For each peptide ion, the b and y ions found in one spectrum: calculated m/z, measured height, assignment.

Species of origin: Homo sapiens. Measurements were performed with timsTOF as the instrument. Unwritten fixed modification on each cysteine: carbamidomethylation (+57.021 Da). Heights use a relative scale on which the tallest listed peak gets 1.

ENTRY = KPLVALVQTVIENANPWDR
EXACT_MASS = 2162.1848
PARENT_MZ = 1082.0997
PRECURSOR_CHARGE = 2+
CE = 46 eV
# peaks
(509.34,1.00) (b5)
(573.28,0.66) (y4)
(622.43,0.82) (b6)
(687.32,0.67) (y5)
(721.50,0.42) (b7)
(758.36,0.73) (y6)
(849.56,0.79) (b8)
(872.40,0.44) (y7)
(950.60,0.52) (b9)
(1001.44,0.30) (y8)
(1049.67,0.63) (b10)
(1114.53,0.32) (y9)
(1162.76,0.62) (b11)
(1476.88,0.52) (b14)
(1541.77,0.43) (y13)

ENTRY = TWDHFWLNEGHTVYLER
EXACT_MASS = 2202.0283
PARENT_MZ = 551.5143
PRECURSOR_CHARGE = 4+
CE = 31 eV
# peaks
(270.61,0.75) (b4 2+)
(288.13,0.57) (b2)
(304.16,0.46) (y2)
(403.16,0.29) (b3)
(417.25,0.22) (y3)
(459.25,0.53) (y7 2+)
(487.76,0.52) (y8 2+)
(540.22,0.52) (b4)
(552.28,0.77) (y9 2+)
(580.31,0.53) (y4)
(609.30,0.81) (y10 2+)
(615.27,0.23) (b9 2+)
(643.78,0.47) (b10 2+)
(665.84,0.64) (y11 2+)
(679.38,0.59) (y5)
(687.29,0.33) (b5)
(712.31,0.26) (b11 2+)
(758.88,0.41) (y12 2+)
(780.43,1.00) (y6)
(812.37,0.26) (b13 2+)
(832.41,0.23) (y13 2+)
(873.37,0.53) (b6)
(917.48,0.31) (y7)
(958.46,0.22) (y15 2+)
(974.51,0.19) (y8)
(1100.49,0.14) (b8)
(1103.55,0.21) (y9)
(1217.59,0.19) (y10)
(1330.68,0.26) (y11)

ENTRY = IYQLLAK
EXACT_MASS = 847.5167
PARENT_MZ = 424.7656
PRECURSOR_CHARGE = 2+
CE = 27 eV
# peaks
(218.15,0.44) (y2)
(277.15,0.56) (b2)
(331.23,0.47) (y3)
(405.21,0.49) (b3)
(444.32,0.24) (y4)
(518.30,0.15) (b4)
(572.38,1.00) (y5)
(631.38,0.22) (b5)
(735.44,0.45) (y6)

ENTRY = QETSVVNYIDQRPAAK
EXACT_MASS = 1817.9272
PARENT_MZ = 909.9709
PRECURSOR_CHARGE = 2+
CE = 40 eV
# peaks
(446.19,1.00) (b4)
(545.26,0.62) (b5)
(670.40,0.45) (y6)
(785.43,0.80) (y7)
(921.43,0.57) (b8)
(1034.52,0.55) (b9)
(1149.54,0.84) (b10)
(1274.69,0.87) (y11)
(1561.83,0.48) (y14)